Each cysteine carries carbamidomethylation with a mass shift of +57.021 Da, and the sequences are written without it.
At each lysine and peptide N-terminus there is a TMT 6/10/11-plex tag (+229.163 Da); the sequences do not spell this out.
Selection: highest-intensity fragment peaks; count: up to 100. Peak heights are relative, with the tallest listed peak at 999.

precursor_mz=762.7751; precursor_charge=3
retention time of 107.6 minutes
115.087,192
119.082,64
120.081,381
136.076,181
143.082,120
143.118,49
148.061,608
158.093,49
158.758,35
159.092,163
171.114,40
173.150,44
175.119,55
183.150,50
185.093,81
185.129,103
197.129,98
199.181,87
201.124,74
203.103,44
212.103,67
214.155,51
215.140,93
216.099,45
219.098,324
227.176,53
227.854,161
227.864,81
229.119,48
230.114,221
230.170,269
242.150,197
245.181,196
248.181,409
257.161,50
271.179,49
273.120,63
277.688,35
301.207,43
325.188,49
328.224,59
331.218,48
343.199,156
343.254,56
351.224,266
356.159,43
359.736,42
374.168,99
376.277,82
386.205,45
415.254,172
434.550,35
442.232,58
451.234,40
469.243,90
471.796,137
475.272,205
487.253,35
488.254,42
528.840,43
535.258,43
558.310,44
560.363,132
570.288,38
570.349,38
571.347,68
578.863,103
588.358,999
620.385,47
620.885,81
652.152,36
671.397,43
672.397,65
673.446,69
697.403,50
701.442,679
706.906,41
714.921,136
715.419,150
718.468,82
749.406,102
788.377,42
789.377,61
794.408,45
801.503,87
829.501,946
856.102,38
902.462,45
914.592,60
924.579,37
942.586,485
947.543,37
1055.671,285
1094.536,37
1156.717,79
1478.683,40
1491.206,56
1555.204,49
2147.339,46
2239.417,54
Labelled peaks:
* 148.061 = y1
* 219.098 = y2
* 331.218 = b1
* 475.272 = b3
* 588.358 = b4
* 701.442 = b5
* 829.501 = b6
* 942.586 = b7
* 1055.671 = b8
* 1156.717 = b9
* 570.349 = b4-H2O
* 924.579 = b7-H2O
* 560.363 = a4
* 673.446 = a5
* 801.503 = a6
* 914.592 = a7
* 273.120 = internal TNG
* 325.188 = internal ITQ-H2O
* 328.224 = internal LIT
* 343.199 = internal ITQ
* 374.168 = internal TTNG
* 386.205 = internal TNGI
* 230.170 = intact tag
Top candidate: TGSLLQLITTNGITQLIAAE
Confidence: near certain
Modified residues: only the fixed ones | Chemical formula: C98[13C]4H177N24[15N]O33 | Calculated mass: 2285.3045 Da | Error: -0.5 ppm | Intensity explained: 47% | Bond coverage: 10 of 19 | From protein: Dihydropteridine reductase (Dhpr, Q9VSU6) | Position in protein: 216-235 | Species: Drosophila melanogaster | Order not shown by the fragments: G2-S3, T10-A18

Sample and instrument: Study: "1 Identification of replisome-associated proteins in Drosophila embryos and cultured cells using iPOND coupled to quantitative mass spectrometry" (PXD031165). The sample analysed here came from Drosophila melanogaster. Experimental condition: extract: iPOND streptavidin pull-down of EdU-labelled nascent chromatin; multiplexed conditions: EdU pulse and thymidine chase replicates. Peptides were generated by digestion with trypsin. MS/MS fragmentation: HCD.